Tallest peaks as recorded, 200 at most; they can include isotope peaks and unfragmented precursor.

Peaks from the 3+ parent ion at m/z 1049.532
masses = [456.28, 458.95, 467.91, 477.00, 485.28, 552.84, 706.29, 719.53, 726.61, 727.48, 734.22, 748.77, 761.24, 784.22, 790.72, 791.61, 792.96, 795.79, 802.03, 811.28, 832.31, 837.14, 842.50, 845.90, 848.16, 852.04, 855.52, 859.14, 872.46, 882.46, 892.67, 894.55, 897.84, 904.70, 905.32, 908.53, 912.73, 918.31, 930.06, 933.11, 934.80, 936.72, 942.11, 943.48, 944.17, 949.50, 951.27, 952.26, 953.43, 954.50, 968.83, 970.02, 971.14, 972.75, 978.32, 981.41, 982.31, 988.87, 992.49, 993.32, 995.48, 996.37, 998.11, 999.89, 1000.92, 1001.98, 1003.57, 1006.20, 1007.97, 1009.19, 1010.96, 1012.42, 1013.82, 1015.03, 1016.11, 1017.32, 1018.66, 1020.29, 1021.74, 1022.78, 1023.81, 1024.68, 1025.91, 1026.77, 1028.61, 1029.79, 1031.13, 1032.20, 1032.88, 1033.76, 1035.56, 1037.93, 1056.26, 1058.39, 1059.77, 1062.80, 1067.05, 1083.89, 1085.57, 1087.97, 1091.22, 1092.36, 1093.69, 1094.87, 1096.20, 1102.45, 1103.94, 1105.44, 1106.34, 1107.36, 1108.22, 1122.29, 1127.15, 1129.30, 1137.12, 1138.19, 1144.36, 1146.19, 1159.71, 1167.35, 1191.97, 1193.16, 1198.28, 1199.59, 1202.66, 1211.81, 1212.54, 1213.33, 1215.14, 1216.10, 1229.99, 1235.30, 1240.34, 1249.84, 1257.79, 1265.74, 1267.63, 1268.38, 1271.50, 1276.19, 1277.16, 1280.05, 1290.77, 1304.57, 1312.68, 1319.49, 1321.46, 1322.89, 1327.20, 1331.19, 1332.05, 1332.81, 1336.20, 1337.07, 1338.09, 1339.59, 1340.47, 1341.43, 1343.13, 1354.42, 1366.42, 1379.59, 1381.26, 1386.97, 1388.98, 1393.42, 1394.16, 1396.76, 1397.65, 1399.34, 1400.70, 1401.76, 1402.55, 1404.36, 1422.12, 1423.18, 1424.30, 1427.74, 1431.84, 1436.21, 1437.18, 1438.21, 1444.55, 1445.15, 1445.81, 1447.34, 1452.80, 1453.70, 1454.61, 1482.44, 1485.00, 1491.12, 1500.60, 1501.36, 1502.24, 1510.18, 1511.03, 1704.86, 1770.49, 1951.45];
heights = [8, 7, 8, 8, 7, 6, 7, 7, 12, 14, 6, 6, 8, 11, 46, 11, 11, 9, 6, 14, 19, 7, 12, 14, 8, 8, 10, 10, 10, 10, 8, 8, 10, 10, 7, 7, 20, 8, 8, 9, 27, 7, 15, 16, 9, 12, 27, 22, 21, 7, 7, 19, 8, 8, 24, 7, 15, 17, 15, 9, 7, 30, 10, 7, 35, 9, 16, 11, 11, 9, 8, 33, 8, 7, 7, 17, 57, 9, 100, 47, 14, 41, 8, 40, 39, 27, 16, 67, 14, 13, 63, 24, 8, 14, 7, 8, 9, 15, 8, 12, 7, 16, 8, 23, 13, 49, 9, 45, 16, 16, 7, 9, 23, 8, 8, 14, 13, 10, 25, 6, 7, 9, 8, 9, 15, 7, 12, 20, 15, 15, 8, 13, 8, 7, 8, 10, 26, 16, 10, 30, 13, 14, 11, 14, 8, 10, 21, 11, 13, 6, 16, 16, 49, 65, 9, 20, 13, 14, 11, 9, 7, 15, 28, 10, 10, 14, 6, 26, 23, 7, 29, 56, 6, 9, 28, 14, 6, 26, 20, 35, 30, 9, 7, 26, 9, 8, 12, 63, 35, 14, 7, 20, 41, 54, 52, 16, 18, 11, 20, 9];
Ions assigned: [(832.31, "y7"), (855.52, "b7"), (943.48, "y17^2 or y8-NH3"), (1021.74, "y18^2"), (1028.61, "b18-H2O^2"), (1105.44, "b9"), (1106.34, "b9 iso1"), (1215.14, "b21^2"), (1331.19, "y23-H2O^2"), (1332.81, "b11"), (1336.20, "b23^2"), (1396.76, "y24^2"), (1400.70, "b24^2"), (1436.21, "b25^2"), (1453.70, "y25^2"), (1500.60, "b26^2")]
Match: IQLLEEELDRAQEQLATALQNLEEAEK + a sodium ion in place of a proton (+21.982 Da) (site open)
Posterior probability: 0.90
Measured neutral mass: 3145.574 Da

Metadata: The proteins had been digested by trypsin. Frag. method: CID. Expect fragment mass errors of up to 0.5 m/z.